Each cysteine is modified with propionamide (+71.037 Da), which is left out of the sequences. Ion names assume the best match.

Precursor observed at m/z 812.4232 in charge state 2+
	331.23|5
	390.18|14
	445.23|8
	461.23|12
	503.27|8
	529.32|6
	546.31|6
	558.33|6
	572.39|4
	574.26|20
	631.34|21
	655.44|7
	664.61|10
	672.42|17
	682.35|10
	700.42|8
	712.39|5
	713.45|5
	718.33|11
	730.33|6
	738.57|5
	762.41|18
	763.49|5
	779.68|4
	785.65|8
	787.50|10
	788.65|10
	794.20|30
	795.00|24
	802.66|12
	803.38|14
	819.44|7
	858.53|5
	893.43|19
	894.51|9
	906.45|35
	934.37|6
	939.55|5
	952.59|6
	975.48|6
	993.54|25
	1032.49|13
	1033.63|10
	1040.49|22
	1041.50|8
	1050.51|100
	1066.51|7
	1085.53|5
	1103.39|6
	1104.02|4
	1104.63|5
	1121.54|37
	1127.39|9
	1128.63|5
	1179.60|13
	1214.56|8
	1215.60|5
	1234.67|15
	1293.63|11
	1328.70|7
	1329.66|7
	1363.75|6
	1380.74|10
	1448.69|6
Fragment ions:
331.23	y3
390.18	b3
445.23	y4
503.27	b4
546.31	a5
558.33	y5
574.26	b5
631.34	b6
655.44	y6-NH3
672.42	y6
682.35	y13(2+)
700.42	b7-H2O
718.33	b7
803.38	parent-H2O(2+)
819.44	y7
906.45	y8
934.37	b9-H2O
952.59	b9
975.48	y9-H2O
993.54	y9
1032.49	y10-H2O
1033.63	y10-H2O 13C
1050.51	y10
1066.51	b10
1121.54	y11
1179.60	b11
1234.67	y12
1293.63	b12
1380.74	b13
Leading candidate: IFELAGSSFNINSPK [firm]
Mods: none
Monoisotopic mass: 1622.8304 Da
Error: +0.9 ppm
Intensity explained: 59%
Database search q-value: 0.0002

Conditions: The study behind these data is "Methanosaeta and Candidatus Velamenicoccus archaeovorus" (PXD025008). Metaproteomics of a methanogenic limonene-degrading enrichment culture containing Methanosaeta and the Omnitrophica (OP3) epibiont Candidatus Velamenicoccus archaeovorus, to study its predatory metabolism. Two replicate cultures were split by differential centrifugation into three cell fractions (10kS cells, 100S aggregates, 100S cells), each separated by SDS-PAGE into 10 gel slices. Conditions of this sample: run type: fraction series; organism: Methanosaeta and Candidatus Velamenicoccus archaeovorus (enrichment culture); material: cells; medium: methanogenic medium with limonene as carbon source; extract: 10 000 S pellet (10kS cells); fraction: gel slice 04. Digestion: trypsin. How were the spectra acquired? On LTQ Orbitrap Velos, using CID. Fragments were measured at unit resolution, so match them within 0.5 m/z.